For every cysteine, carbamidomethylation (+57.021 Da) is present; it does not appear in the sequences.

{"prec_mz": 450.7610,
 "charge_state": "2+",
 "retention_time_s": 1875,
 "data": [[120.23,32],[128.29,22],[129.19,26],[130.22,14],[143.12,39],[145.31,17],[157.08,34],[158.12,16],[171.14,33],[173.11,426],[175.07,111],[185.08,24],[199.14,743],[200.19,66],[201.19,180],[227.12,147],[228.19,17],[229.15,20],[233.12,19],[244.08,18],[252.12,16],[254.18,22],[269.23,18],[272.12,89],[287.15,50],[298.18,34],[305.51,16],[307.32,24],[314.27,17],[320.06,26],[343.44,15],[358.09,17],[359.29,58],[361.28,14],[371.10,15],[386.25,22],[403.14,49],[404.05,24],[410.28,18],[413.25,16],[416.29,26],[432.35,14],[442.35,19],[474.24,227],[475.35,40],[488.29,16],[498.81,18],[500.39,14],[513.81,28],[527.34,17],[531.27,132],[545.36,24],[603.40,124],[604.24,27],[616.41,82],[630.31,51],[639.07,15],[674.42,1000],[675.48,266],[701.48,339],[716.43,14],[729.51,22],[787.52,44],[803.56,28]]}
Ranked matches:
1. LIAEAVER, highly likely
2. LLAEAVER, less likely
The I/L forms fit the peaks equally well.
PTMs: none
Mass error: -0.2 ppm
Backbone bonds with an ion: 6 of 7
Order not fixed by the main ion series: V6-E7
Fragment matches (best match):
| m/z | ion |
|---|---|
| 157.08 | y1-H2O |
| 175.07 | y1 |
| 199.14 | a2 |
| 227.12 | b2 |
| 287.15 | y2-NH3 |
| 298.18 | b3 |
| 386.25 | y3-NH3 |
| 403.14 | y3 |
| 474.24 | y4 |
| 475.35 | y4 13C |
| 603.40 | y5 |
| 604.24 | y5 13C |
| 674.42 | y6 |
| 675.48 | y6 13C |
| 787.52 | y7 |

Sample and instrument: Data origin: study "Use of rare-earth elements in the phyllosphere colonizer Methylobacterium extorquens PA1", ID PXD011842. The specimen is from Methylorubrum extorquens PA1. The sample: strain: PA1; material: bacterial cells. The proteins had been digested by trypsin. Peptides were fragmented with HCD and the spectra were recorded on Orbitrap Fusion. The fragment scans are low resolution (about ±0.5 m/z).